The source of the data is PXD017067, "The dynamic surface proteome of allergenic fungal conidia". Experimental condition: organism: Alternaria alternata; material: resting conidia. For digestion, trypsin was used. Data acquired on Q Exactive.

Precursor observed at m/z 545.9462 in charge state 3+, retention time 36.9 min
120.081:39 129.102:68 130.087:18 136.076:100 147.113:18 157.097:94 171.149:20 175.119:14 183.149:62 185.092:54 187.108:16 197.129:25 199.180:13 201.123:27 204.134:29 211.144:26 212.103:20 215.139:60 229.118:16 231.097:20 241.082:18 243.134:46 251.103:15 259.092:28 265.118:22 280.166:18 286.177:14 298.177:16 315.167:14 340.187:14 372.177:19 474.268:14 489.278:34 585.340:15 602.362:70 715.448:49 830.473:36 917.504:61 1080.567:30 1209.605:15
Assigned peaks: {"immonium Y": 136.076, "a2": 157.097, "y5": 602.362, "y1-18": 129.102, "internal PL-28": 183.149, "y8": 917.504, "internal LE-28": 215.139, "b2": 185.092, "y6": 715.448, "internal LE": 243.134, "y7": 830.473, "y4": 489.278, "y9": 1080.567, "y2": 204.134, "internal EE": 259.092, "internal DI-28": 201.123, "internal PL": 211.144, "internal EE-28": 231.097, "internal LEE": 372.177, "y1-17": 130.087, "b3-18": 280.166, "y1": 147.113, "internal EE-18": 241.082, "y2-17": 187.108, "internal DI": 229.118, "b3": 298.177, "internal YS": 251.103, "y5-17": 585.340, "y10": 1209.605, "y3-18": 315.167, "internal PLE": 340.187}
Best hit: SPLEEYSDILREGK
Confidence: 99%
Modifications: none
Monoisotopic mass: 1634.8152 Da
Mass error: +1.0 ppm
Intensity explained: 86%
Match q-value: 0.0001
Source protein: Small ribosomal subunit protein uS5 (AA0117_g2413, A0A177E3F8)
Precursor neutral mass: 1634.817 Da